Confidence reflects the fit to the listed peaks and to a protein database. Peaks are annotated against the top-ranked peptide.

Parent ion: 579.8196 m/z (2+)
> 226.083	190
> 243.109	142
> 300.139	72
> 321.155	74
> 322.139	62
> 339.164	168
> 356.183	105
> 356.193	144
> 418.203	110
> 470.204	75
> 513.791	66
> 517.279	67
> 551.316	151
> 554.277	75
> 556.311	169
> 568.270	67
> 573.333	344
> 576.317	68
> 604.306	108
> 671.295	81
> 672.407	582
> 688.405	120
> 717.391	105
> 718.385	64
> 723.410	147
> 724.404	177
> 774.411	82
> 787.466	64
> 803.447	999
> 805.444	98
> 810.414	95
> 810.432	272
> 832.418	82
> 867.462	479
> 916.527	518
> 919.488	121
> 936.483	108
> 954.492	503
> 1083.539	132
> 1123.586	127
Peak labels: 573.333 is y5, 672.407 is y6 +V, 803.447 is y7 +M, 916.527 is y8 +I, 243.109 is b2 +NQ, 356.193 is b3 +I, 556.311 is y5-NH3, 226.083 is b2-NH3, 339.164 is b3-NH3, 470.204 is b4-NH3, 810.414 is b7-NH3
Peptide: NQIMVLQGQK
Confidence in the match: 90%
Molecular formula: C49H87N15O15S
Calculated mass: 1157.6227 Da
Precursor error: +1.7 ppm
Matched intensity: 47%
Backbone bonds with an ion: 4 of 9
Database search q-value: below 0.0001
Protein: Organic solvent tolerance-like N-terminal domain-containing protein (BruAb1_0152, Q57FM0)
Measured neutral mass: 1157.625 Da
Another precursor seems to contribute: YYDLSVENR (2+, m/z 579.78): 418.203 is y3, 604.306 is y5, 717.391 is y6, 832.418 is y7

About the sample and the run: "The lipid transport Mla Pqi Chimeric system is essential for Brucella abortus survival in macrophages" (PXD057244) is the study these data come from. The sample originates from Brucella abortus. Sample conditions: material: cell lysate; extract: Strep-tag affinity pull-down of MpcA (MagStrep XT beads). Enzyme: trypsin. Data acquired on timsTOF Pro.